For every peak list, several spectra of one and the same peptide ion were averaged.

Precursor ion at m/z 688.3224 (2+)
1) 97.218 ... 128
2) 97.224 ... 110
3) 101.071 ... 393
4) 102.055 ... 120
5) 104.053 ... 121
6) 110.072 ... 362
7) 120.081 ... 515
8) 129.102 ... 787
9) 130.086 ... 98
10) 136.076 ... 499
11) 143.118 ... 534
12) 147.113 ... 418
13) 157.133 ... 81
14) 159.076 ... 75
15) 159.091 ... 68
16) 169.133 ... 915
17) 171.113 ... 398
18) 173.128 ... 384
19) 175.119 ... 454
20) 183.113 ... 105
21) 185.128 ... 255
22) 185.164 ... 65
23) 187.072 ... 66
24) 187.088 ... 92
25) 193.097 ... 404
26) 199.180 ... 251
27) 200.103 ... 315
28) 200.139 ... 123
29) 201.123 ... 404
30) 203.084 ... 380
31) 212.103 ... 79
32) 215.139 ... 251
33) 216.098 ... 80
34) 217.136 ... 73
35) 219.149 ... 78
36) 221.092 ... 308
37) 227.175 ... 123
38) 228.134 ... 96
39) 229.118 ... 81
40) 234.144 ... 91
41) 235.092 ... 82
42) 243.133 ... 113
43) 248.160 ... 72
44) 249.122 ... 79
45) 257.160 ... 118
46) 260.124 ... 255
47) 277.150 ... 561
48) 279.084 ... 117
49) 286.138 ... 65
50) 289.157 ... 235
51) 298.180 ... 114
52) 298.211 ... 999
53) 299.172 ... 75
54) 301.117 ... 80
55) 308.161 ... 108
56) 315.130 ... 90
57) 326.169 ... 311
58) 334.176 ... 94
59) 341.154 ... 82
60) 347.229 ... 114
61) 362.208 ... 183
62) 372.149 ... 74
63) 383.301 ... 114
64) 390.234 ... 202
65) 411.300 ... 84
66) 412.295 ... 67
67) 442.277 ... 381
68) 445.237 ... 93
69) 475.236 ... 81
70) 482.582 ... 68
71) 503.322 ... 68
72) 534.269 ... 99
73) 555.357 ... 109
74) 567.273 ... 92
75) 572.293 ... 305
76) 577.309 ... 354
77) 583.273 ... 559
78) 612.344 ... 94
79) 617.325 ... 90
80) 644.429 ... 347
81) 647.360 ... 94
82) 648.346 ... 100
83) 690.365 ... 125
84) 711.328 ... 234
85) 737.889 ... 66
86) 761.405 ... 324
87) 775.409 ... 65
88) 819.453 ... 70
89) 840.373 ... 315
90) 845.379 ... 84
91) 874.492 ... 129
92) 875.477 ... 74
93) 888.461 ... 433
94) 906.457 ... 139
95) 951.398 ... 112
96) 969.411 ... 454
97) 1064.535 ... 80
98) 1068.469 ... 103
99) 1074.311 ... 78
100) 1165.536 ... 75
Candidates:
1. Q(pyro)VPVEEDAYNTK - near certain
Chemical formula: C60H90N14O23
Share of listed intensity explained: 23%
Protein match: Putative ABC transporter periplasmic-binding protein YcjN (ycjN, P76042)
Position in protein: 64-75
Stretches of unproven order: Q1-V2, D7-Y9
Peak labels: E immonium = 102.055; y1-H2O = 129.102; y1-NH3 = 130.086; Y immonium = 136.076; y1 = 147.113; a2 = 183.113; b2-H2O = 193.097; y2 = 248.160; b3 = 308.161; y3 = 362.208; y10++ = 583.273; y6 = 711.328; y7 = 840.373; y8-H2O = 951.398; y8 = 969.411; y9 = 1068.469; y10 = 1165.536

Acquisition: Sample origin: Escherichia coli. Peptide fragmentation: HCD.